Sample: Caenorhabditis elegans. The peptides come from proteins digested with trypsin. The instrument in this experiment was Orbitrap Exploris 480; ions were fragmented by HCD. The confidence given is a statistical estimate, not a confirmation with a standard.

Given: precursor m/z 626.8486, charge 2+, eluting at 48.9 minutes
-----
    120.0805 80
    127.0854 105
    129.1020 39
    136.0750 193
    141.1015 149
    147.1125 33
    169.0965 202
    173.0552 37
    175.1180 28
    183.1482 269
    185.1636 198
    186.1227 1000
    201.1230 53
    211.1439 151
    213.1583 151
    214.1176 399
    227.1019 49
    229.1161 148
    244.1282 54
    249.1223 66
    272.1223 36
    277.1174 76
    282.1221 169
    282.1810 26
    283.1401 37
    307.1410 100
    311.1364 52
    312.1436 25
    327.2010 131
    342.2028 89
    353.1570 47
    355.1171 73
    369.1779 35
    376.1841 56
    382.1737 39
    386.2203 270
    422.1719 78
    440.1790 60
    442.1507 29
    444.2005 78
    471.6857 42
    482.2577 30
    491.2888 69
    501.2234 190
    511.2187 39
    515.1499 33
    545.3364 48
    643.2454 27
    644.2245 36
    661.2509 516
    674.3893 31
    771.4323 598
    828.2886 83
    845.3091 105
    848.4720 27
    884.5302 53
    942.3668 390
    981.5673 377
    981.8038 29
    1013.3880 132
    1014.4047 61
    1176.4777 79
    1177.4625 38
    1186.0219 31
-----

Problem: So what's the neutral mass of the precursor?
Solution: (m/z − 1.00728) × 2 = 1251.683 Da.

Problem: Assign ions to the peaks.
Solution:
  173.0552 b2
  175.1180 y1
  244.1282 a3
  272.1223 b3
  369.1779 b4
  386.2203 y7^2
  482.2577 b5
  491.2888 y9^2
  545.3364 y5
  674.3893 y6
  771.4323 y7
  981.5673 y9

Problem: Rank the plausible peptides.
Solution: N(+0.98)GVPLPESVLAR
Match probability: 98%

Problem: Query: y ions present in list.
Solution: y1, y5, y6, y7 and y9.

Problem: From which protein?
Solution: Tetratricopeptide repeat protein 5 OB fold domain-containing protein (CELE_Y37E3.1, Q9BKU9), residues 383 to 394.

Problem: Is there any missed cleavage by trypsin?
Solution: Missed sites: 0.

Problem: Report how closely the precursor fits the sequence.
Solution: The mass error is +0.3 ppm, as the calculated m/z is 626.8484.